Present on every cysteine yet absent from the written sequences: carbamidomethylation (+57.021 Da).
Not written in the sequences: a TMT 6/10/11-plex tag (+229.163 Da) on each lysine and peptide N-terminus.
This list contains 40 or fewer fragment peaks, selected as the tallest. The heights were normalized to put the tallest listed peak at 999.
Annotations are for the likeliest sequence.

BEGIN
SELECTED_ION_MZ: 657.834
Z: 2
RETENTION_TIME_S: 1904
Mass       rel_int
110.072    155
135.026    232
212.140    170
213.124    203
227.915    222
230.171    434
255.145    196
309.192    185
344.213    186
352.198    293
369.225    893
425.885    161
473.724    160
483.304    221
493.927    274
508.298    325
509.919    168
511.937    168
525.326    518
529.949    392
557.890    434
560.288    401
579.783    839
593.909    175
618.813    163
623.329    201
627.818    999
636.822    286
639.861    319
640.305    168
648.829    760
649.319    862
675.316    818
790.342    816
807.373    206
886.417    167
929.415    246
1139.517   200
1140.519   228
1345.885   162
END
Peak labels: 369.225 (y3 +PPR), 525.326 (y4 +R), 344.213 (b1 +N), 560.288 (b3 +TD), 675.316 (b4 +D), 790.342 (b5 +D), 473.724 (b6^2 +R), 255.145 (y2-17), 352.198 (y3-17), 508.298 (y4-17), 623.329 (y5-17), 929.415 (b6-17), 648.829 (precursor-18^2), 649.319 (precursor-17^2), 230.171 (cleaved tag)
Top candidate: NTDDDRPPR (confident)
Molecular formula: C50[13C]4H88N17[15N]O20 | Calculated mass: 1313.6527 Da | Bonds covered: 5 of 8 | From protein: Eukaryotic translation initiation factor 3 subunit A (EIF3A, Q14152) | Protein positions: 991-999 | Species: Homo sapiens | Precursor neutral mass: 1313.653 Da

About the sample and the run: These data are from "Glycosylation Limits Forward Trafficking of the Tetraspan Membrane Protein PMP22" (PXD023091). The sample material stems from Homo sapiens. Experimental condition: strain: HEK293; material: cell lysate; treatment: anti-myc co-immunoprecipitation (PMP22 bait); extract: anti-myc immunoprecipitate; method: TMT 6-plex, MudPIT LC-MS/MS. Protease: trypsin. Fragment ions were generated by HCD.